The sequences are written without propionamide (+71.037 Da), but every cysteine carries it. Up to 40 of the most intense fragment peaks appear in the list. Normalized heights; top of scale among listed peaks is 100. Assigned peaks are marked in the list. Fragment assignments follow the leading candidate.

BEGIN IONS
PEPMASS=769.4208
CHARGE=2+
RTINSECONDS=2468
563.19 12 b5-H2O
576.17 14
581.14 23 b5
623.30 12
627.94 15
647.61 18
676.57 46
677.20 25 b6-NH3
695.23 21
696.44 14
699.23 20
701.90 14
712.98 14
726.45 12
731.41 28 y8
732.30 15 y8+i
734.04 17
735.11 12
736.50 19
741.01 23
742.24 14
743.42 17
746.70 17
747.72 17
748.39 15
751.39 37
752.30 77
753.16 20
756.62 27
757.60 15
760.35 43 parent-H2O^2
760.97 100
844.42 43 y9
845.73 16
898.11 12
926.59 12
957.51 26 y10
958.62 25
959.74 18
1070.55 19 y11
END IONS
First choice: ENSHIILTGAGALNK
Reliability: about even, 40%
Lower-ranked matches: ENSHLILTGAGALNK (about even, 40%); other (less likely, 20%)
The sequence fits with Ile and with Leu.
Neutral mass: 1536.827 Da

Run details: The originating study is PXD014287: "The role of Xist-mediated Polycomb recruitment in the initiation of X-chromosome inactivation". Organism(s): Mus musculus. About 500 million differentiated ES cells were formaldehyde cross-linked, lysed and sonicated. Xist RNA was captured by ChIRP with biotinylated probes. Bound proteins were separated by bis-tris SDS-PAGE and analysed by LC-MS/MS on an LTQ Orbitrap Velos, searched with Byonic. The sample: strain: male embryonic stem cells, Xist-TetOP; material: differentiating embryonic stem cells; treatment: doxycycline (Xist induction); dose: 1.5 µg/ml; time: day 3 of differentiation; medium: LIF withdrawal differentiation medium (DMEM, 10% FBS); extract: Xist ChIRP pull-down, SDS-PAGE separated. Proteolysis: trypsin. Run on LTQ Orbitrap Velos. Fragments were measured at unit resolution, so match them within 0.5 m/z.